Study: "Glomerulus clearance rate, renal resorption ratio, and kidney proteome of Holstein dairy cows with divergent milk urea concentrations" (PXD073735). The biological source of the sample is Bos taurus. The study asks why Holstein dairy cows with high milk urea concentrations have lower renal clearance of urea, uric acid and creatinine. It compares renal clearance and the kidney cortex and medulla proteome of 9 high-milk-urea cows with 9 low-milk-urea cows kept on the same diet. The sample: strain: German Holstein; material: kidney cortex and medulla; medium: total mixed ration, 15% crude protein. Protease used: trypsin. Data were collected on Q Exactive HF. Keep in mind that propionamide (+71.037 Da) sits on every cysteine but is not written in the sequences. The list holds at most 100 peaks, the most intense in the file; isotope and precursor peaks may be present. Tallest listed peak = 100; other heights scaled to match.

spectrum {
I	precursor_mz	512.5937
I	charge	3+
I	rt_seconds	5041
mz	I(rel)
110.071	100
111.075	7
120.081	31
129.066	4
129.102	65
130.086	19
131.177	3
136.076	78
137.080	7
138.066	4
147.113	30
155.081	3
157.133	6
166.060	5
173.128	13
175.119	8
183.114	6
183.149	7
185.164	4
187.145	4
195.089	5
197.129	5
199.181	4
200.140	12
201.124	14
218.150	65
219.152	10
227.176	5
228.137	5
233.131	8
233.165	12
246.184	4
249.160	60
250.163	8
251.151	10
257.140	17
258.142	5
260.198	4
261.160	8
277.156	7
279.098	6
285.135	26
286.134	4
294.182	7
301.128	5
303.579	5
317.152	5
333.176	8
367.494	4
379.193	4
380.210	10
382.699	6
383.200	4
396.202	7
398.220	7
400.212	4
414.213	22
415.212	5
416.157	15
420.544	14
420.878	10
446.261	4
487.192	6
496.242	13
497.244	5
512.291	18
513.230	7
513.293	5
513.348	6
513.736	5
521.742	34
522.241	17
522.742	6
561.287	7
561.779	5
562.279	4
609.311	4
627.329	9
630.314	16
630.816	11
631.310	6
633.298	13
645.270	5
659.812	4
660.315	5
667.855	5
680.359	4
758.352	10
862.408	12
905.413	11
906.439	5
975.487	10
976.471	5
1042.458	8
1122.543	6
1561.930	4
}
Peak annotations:
147.11: y1
218.15: y2
333.18: y3
496.24: y4
633.30: y5
317.15: y5++
862.41: y7
975.49: y8
1122.54: y9
561.78: y9++
630.31: y10++
420.54: y10+++
277.16: b2
414.21: b3
561.29: b4
659.81: b10++
129.10: y1-H2O
130.09: y1-NH3
200.14: y2-H2O
201.12: y2-NH3
396.20: b3-H2O
249.16: a2
233.17: int FL-CO
251.15: int IH
257.14: int HF-CO
261.16: int FL
279.10: int YD
285.14: int HF
301.13: int HY
398.22: int IHF
416.16: int HYD
487.19: int HYDA
110.07: imm. H
120.08: imm. F
136.08: imm. Y
111.08: imm. H iso1
137.08: imm. Y iso1
219.15: y2 iso1
250.16: a2 iso1
258.14: int HF-CO iso1
415.21: b3 iso1
420.88: y10+++ iso1
497.24: y4 iso1
562.28: y9++ iso1
630.82: y10++ iso1
660.32: b10++ iso1
Rank 1: YIHFLTQHYDAK
Conf.: 99%
PTMs: none; Calculated monoisotopic mass: 1534.7569 Da; Precursor mass error: +1.6 ppm; Share of listed intensity explained: 71%; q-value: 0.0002; Measured neutral mass: 1534.759 Da